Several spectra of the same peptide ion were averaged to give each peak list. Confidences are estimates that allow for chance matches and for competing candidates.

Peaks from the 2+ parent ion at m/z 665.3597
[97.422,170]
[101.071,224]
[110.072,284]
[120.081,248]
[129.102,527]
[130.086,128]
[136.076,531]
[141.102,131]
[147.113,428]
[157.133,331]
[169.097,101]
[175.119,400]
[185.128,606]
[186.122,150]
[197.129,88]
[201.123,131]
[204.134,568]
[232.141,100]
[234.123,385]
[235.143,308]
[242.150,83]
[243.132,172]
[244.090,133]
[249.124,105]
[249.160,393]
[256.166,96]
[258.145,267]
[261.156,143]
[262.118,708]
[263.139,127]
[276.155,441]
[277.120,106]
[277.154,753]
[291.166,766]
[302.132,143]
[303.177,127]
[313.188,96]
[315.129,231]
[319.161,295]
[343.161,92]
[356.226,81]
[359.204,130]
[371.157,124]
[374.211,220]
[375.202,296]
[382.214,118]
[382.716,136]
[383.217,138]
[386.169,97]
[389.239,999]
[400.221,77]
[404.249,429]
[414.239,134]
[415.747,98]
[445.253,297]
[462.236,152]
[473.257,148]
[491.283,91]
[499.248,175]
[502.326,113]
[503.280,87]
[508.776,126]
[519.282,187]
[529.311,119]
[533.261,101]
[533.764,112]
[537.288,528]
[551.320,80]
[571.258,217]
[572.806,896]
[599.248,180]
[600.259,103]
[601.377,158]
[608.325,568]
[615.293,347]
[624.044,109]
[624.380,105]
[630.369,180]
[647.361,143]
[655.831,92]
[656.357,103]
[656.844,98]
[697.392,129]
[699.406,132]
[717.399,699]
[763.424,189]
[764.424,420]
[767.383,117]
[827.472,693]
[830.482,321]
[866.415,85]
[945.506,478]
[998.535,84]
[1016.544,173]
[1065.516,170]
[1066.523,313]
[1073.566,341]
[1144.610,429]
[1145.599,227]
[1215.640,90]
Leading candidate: IAAGADISK(+58.01)AAAGR
Conf.: 0.90
Next best: n/a
Modifications: carboxymethylation on K9 | Calculated monoisotopic mass: 1328.7048 Da | Source protein: DNA-binding protein HU-beta (hupB, P0ACF4) | Position in protein: 10-23
Peak annotations:
* 185.128 = b2
* 175.119 = y1
* 157.133 = a2
* 445.253 = y5
* 1145.599 = y12
* 374.211 = y4
* 499.248 = b6
* 303.177 = y3
* 656.357 = parent-H2O²⁺
* 232.141 = y2
* 656.844 = parent-NH3²⁺
* 256.166 = b3
* 313.188 = b4

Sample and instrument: Sample species: Escherichia coli. Fragmentation by HCD.